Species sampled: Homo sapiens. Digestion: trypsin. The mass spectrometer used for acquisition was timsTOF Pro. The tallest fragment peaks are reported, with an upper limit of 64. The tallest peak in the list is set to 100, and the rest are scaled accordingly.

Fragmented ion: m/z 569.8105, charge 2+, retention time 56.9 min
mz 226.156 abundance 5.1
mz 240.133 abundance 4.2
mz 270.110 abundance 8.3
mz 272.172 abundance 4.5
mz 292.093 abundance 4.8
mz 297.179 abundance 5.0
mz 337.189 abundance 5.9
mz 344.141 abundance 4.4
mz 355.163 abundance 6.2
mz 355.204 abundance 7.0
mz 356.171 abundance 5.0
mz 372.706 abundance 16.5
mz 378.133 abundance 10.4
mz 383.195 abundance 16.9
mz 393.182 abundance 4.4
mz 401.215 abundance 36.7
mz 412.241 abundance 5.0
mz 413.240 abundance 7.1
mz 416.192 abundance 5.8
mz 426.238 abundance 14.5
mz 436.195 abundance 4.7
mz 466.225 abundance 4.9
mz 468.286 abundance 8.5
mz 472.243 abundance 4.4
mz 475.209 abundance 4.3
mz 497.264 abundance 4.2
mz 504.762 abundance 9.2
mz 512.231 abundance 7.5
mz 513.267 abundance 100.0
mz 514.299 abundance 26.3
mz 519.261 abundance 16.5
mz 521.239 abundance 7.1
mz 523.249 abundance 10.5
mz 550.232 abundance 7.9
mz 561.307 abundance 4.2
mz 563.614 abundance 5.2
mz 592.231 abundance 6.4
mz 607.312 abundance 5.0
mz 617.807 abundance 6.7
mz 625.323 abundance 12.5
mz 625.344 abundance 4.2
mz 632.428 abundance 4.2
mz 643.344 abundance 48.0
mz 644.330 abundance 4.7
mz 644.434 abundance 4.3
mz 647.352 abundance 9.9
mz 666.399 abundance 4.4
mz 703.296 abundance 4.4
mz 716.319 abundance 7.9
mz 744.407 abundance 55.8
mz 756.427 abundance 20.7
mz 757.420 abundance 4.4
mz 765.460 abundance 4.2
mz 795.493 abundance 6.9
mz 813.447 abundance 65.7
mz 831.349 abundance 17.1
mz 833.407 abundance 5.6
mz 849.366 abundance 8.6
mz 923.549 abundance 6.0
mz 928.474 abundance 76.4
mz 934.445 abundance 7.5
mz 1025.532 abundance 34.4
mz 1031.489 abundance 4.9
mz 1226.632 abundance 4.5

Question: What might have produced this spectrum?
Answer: LPN[Deamidated]GLELPER (0.99)

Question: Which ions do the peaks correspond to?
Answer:
270.110 → internal PN[Deamidated]G
383.195 → b4
401.215 → y3
413.240 → internal GLEL
504.762 → y9-NH3(2+)
513.267 → y9(2+)
514.299 → y4
607.312 → b6-H2O
625.323 → b6
643.344 → y5
756.427 → y6
813.447 → y7
928.474 → y8
1025.532 → y9

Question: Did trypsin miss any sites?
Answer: No.

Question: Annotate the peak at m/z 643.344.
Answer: That's y5 at m/z 643.344, in other words the last 5 residues (ELPER), charge 1+.